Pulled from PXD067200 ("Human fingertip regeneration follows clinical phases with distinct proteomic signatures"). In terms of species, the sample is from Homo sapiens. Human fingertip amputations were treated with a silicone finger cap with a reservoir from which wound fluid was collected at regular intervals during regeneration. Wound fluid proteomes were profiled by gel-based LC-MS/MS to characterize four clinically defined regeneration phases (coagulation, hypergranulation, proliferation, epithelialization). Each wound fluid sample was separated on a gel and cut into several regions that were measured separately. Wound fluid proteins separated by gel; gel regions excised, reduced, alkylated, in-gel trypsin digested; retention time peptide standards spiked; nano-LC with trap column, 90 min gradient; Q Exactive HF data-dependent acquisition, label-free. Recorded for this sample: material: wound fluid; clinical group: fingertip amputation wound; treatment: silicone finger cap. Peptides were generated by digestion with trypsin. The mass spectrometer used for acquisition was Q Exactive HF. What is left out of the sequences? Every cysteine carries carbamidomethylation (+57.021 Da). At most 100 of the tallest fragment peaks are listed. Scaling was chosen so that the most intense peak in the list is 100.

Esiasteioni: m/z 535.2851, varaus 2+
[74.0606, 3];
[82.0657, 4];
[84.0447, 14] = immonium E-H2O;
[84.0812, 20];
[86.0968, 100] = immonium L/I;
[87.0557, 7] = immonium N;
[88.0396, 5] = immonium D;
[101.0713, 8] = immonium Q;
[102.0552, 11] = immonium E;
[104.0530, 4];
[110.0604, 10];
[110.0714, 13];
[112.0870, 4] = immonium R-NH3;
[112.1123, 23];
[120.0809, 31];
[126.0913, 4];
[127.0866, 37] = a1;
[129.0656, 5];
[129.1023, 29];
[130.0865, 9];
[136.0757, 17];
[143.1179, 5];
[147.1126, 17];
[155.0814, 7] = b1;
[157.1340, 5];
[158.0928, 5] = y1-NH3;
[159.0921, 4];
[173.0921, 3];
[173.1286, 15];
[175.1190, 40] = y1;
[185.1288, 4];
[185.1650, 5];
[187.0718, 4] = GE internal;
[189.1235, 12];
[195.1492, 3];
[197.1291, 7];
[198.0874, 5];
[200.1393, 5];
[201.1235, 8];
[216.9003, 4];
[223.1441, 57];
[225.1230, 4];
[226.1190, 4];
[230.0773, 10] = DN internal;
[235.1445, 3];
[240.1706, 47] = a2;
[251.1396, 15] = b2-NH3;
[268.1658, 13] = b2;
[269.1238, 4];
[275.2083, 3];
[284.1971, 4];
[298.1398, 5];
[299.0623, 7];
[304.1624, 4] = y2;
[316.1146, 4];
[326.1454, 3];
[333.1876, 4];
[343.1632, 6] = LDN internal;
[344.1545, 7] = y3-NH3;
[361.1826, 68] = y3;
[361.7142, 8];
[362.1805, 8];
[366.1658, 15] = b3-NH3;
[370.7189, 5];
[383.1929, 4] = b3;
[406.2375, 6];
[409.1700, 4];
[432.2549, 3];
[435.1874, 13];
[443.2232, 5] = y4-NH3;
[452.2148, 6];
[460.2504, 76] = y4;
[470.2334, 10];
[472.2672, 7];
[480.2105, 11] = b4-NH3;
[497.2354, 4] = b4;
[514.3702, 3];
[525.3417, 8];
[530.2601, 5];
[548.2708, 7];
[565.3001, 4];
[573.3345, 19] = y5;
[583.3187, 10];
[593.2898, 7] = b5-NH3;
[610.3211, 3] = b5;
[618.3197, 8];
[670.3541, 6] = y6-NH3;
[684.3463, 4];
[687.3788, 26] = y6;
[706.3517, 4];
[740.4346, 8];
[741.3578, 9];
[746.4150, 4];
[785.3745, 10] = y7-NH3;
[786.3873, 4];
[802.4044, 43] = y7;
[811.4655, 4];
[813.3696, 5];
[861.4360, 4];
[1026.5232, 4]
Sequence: (+26)-QLDNIVGER, probable, 85%
Modified residues: an acetaldehyde adduct on the N-terminus
Theoretical neutral mass: 1068.5564 Da
Precursor error: -0.7 ppm
Matched intensity: 54%
Cleavages seen: 8 of 8
Measured neutral mass: 1068.556 Da